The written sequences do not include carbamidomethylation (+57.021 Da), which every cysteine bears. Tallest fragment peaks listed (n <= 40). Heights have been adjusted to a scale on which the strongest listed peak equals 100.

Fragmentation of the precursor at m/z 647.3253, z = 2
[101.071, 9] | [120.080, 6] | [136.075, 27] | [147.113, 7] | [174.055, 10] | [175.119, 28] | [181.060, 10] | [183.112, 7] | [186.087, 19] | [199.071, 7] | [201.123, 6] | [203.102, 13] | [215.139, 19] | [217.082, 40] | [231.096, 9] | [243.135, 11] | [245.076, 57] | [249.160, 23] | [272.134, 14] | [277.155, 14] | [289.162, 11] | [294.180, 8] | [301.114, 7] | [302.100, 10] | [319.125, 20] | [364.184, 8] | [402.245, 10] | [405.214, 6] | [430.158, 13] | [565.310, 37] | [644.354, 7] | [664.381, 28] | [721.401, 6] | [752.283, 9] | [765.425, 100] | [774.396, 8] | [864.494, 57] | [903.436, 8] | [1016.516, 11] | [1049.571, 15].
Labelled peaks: {"175.119": "y1", "289.162": "y2", "402.245": "y3", "565.310": "y4", "664.381": "y5", "765.425": "y6", "864.494": "y7", "1049.571": "y9", "245.076": "b2", "302.100": "b3", "430.158": "b4", "272.134": "y2-NH3", "217.082": "a2", "183.112": "internal VT-H2O", "186.087": "internal GQ", "201.123": "internal VT", "249.160": "internal YI-CO", "277.155": "internal YI", "364.184": "internal TVY", "101.071": "imm. Q", "136.075": "imm. Y"}
Hits:
- DEGQVTVYINR (99%)
Mods: none | Calculated mass: 1292.6361 Da | Precursor mass error: -0.0 ppm | Matched intensity: 75% | Bond coverage: 9 of 10 | Precursor neutral mass: 1292.636 Da

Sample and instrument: Fragmentation | HCD. These are synthetic peptides, not a digest.